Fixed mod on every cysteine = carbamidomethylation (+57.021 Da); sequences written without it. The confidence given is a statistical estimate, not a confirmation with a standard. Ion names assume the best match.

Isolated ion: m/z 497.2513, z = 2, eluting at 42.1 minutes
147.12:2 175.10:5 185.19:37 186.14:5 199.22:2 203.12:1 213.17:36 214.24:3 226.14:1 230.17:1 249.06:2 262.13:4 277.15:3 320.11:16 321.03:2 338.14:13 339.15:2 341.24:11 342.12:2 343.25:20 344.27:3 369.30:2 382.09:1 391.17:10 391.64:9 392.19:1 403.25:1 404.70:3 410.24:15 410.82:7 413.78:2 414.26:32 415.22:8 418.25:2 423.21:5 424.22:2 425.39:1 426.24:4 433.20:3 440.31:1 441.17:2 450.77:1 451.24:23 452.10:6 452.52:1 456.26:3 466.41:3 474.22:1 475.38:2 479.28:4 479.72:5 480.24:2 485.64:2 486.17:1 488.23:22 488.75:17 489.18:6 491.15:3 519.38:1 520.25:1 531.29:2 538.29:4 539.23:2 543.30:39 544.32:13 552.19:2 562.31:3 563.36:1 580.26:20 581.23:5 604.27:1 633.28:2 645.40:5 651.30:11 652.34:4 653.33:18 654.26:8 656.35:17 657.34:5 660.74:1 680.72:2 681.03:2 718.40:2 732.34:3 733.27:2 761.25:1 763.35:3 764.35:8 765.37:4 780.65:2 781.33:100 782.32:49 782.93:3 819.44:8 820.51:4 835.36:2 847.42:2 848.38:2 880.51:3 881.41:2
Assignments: y3 +PAR (343.25) | y4 +A (414.26) | y5 +E (543.30) | y6 +L (656.35) | y7++ +Y (410.24) | b3 +SSY (338.14) | b4 +L (451.24) | b5 +E (580.26) | b6 +A (651.30) | b3-H2O (320.11) | b4-H2O (433.20) | b5-H2O (562.31) | a4 (423.21) | y7 or b8 (819.44) | prec-H2O++ (488.23) | y4 iso1 (415.22) | b4 iso1 (452.10) | y5 iso1 (544.32) | b5-H2O iso1 (563.36) | b5 iso1 (581.23) | b6 iso1 (652.34) | y6 iso1 (657.34)
Sequence: SSYLEAPAR - 99%
Mods: none
Formula: C43H68N12O15
Calculated mass: 992.4927 Da
Mass error: -4.7 ppm
Bond coverage: 5 of 8
Protein match: Uncharacterized protein (AB1Y20_004425, A0AB34IWH0)
Location: 234-242
Species: Prymnesium parvum

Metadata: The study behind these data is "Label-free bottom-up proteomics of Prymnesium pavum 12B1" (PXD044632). The sample under study is from Prymnesium parvum. Lyophilized cells lysed in urea/SDS buffer, sonicated, reduced (DTT), alkylated (IAA), trypsin digested; nanoLC C18 (150 mm) 183-min gradient, Orbitrap Fusion positive mode, data-dependent HCD with ion-trap MS2. Experimental condition: strain: 12B1; material: lyophilized cell pellet; extract: tryptic peptides (urea/SDS lysate). Digestion was done with trypsin. MS instrument: Orbitrap Fusion | fragmentation: CID. MS2 resolution: low (0.5 m/z tolerance).